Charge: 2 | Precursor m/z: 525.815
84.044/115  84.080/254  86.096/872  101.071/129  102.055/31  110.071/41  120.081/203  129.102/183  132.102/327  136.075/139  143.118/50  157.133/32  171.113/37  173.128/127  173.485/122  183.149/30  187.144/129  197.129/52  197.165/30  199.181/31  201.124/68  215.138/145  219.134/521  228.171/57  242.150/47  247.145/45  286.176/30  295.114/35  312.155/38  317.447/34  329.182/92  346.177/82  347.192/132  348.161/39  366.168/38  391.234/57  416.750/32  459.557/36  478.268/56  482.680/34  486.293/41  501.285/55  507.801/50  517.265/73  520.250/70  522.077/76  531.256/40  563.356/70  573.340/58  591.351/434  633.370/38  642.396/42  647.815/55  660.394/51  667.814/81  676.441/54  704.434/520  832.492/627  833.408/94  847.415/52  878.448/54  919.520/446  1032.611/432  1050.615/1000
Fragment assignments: 132.102 is y1 +L; 219.134 is y2 +S; 347.192 is y3 +Q; 660.394 is y6 +SLI; 228.171 is b2 +KV; 391.234 is b3 +Y; 478.268 is b4 +S; 591.351 is b5 +L; 704.434 is b6 +I; 832.492 is b7 +Q; 416.750 is b7 2+; 919.520 is b8 +S; 201.124 is y2-H2O; 329.182 is y3-H2O; 573.340 is b5-H2O; 563.356 is a5; 676.441 is a6; 1050.615 is prec; 242.150 is internal-IQ; 84.044 is imm. Q-NH3; 84.080 is imm. K-NH3; 86.096 is imm. L/I; 101.071 is imm. Q; 136.075 is imm. Y
Likeliest peptide: KVYSLIQSL, confident, 99%
Chemical formula: C49H83N11O14
Calculated mass: 1049.6121 Da
Bonds covered: 7 of 8
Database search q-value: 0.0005
Protein: Inositol hexakisphosphate and diphosphoinositol-pentakisphosphate kinase 2 (PPIP5K2, O43314)
Organism: Homo sapiens
Neutral mass: 1049.615 Da
Order taken from the database: K1-V2

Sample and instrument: Organism(s): Homo sapiens. Conditions of this sample: run type: fraction series; strain: SK-N-MC expressing HLA-A*02:01; material: cells; health: Ewing sarcoma; treatment: untreated; extract: HLA class I peptides (bb7.2 immunoprecipitation); fraction: 9. Sample preparation did not include digestion with a protease. Mass spectrometer: Orbitrap Fusion.